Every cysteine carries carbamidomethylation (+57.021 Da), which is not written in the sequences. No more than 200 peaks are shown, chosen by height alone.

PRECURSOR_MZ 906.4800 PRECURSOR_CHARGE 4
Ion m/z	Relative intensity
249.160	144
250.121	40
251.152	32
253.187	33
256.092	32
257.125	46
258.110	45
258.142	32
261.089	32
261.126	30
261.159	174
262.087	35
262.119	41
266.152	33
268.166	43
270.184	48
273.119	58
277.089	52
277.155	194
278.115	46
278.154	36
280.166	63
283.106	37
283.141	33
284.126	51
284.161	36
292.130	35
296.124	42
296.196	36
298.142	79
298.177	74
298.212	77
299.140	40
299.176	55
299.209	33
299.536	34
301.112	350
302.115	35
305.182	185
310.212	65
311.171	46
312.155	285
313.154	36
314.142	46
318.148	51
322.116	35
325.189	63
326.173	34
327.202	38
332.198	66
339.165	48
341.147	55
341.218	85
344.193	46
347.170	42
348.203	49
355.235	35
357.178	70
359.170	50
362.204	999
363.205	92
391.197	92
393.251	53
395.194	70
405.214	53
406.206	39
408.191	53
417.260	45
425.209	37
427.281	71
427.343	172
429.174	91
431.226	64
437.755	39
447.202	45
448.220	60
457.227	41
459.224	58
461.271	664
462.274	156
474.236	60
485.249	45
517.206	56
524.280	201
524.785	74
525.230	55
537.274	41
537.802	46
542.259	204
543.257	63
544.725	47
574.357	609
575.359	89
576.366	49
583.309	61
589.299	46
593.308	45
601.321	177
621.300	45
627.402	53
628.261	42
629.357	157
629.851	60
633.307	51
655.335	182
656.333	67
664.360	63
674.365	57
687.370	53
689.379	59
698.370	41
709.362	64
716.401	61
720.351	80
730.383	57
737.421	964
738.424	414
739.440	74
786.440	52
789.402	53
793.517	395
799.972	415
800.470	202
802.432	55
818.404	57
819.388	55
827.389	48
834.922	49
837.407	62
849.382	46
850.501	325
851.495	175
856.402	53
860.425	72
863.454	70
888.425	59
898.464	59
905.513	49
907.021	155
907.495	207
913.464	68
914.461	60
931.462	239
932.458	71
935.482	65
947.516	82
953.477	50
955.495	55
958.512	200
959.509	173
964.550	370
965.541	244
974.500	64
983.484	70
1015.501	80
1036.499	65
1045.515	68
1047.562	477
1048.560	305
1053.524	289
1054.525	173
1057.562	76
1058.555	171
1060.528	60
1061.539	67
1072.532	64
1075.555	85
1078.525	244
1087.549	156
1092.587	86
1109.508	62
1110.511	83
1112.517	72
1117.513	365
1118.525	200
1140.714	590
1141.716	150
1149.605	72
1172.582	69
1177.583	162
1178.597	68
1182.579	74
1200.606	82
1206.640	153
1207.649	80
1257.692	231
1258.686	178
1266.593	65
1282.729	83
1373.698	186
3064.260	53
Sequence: DGGAQLLFRPLLNKYEQETLENQNLYLVGASK at M+1 (confidence 0.90)
Modified residues: none
Molecular formula: C162H257N43O51
Backbone bonds with an ion: 15 of 31
Neutral mass: 3621.891 Da (M+1 peak)
Identified fragments: 257.125 -> int(GAQ) | 273.119 -> a4 | 283.106 -> b4-H2O | 301.112 -> b4 | 302.115 -> b4 isotope | 305.182 -> y3 | 339.165 -> int(LEN-H2O) | 341.218 -> int(LLN) | 344.193 -> y4-H2O | 355.235 -> int(QLL) | 357.178 -> int(LEN) | 362.204 -> y4 | 363.205 -> y4 isotope | 391.197 -> int(NLY) | 406.206 -> int(NKY) | 417.260 -> int(LFR) | 429.174 -> b5 | 461.271 -> y5 | 462.274 -> y5 isotope | 525.230 -> b6-NH3 | 537.802 -> y10-H2O(2+) | 542.259 -> b6 | 543.257 -> b6 isotope | 574.357 -> y6 | 575.359 -> y6 isotope | 576.366 -> y6 2nd isotope | 655.335 -> b7 | 656.333 -> b7 isotope | 689.379 -> b13-H2O(2+) | 737.421 -> y7 | 738.424 -> y7 isotope | 850.501 -> y8 | 947.516 -> y9-NH3 | 958.512 -> b9 | 959.509 -> b9 isotope | 964.550 -> y9 | 1087.549 -> b19(2+) | 1092.587 -> y10 | 1206.640 -> y11 | 1207.649 -> y11 isotope

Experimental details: Source organism: Homo sapiens. Digestion protease: trypsin. MS2 fragmentation method: HCD.